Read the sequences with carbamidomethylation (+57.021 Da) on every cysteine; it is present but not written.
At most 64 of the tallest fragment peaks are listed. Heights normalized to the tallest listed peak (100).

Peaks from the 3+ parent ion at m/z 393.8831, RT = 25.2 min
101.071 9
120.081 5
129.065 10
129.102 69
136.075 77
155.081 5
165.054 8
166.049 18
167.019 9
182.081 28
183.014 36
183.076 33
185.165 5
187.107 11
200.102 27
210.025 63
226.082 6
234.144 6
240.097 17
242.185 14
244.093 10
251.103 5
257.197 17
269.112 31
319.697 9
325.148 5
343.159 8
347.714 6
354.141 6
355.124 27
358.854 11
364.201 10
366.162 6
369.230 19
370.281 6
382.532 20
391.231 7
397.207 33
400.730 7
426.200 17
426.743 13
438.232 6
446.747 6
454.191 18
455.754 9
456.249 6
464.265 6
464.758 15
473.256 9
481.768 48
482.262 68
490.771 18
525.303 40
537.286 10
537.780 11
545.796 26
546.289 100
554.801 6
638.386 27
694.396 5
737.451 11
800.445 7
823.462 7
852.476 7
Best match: AQQDVLKKSY [confident, 99%]
Modifications: none | Calculated mass: 1178.6295 Da | Precursor mass error: -1.7 ppm | Source protein: 2',3'-cyclic-nucleotide 3'-phosphodiesterase (CNP, P09543) | Position in protein: 269-278 | Protein's organism: Homo sapiens | Stretches of unproven order: none
Explained peaks: 182.08: y1, 269.11: y2, 397.21: y3, 525.30: y4, 638.39: y5, 319.70: y5^2, 737.45: y6, 369.23: y6^2, 852.48: y7, 426.74: y7^2, 490.77: y8^2, 554.80: y9^2, 200.10: b2, 251.10: y2-H2O, 481.77: y8-H2O^2, 482.26: y8-NH3^2, 545.80: y9-H2O^2, 546.29: y9-NH3^2, 183.08: b2-NH3, 242.19: LK internal, 244.09: QD internal, 257.20: KK internal, 343.16: QDV internal, 370.28: LKK internal, 101.07: imm. Q, 136.08: imm. Y

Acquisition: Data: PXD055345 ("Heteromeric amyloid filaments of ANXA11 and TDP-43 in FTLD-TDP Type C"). Sample source (organism): Homo sapiens. Recorded for this sample: material: prefrontal cortex, sarkosyl-insoluble filament extract; clinical group: FTLD-TDP type C; extract: sarkosyl-insoluble, chymotrypsin digest; fraction: 1. Peptides were generated by digestion with chymotrypsin. MS/MS on Q Exactive Plus, fragmentation by HCD.